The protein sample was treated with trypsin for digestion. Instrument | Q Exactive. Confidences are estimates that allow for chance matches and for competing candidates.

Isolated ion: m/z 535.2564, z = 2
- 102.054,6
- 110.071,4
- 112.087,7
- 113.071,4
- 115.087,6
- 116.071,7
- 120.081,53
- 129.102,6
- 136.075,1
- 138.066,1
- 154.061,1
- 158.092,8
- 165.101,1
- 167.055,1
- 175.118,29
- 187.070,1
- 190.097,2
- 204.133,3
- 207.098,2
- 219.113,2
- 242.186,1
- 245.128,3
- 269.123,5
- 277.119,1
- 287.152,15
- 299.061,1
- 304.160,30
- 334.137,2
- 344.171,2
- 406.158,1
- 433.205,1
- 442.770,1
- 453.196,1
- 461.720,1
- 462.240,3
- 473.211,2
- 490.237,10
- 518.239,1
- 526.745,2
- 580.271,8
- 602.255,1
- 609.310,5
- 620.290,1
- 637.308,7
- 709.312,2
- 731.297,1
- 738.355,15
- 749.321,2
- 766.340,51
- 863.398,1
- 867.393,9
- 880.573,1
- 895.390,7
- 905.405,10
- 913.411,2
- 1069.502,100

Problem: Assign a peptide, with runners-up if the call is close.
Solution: FRGEFEER (prob. 99%)

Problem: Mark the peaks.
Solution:
ion	m/z
precursor	1069.502
F immonium	120.081
b6	766.340
y2	304.160
y1	175.118
a6	738.355
b2-NH3	287.152
y7-NH3	905.405
b4	490.237
a7	867.393
y1-NH3	158.092
y4	580.271
R-NH3 immonium	112.087
b5	637.308
b7	895.390
E immonium	102.054
a5	609.310
a4	462.240
internal GEF	334.137
b3-NH3	344.171
y5	709.312
b4-NH3	473.211
precursor-NH3++	526.745
b6-NH3	749.321
y3	433.205
internal EFE	406.158
internal EF	277.119
internal GE	187.070
y7++	461.720

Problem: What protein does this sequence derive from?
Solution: Chaperone protein ClpB (clpB, A0AAE6ITN5, Treponema phagedenis), residues 251 to 258 (other genes whose proteins hold it: 4).

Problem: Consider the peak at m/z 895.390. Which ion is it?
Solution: The peak at m/z 895.390 is the ion b7, which here means the first 7 residues (FRGEFEE), charge 1+.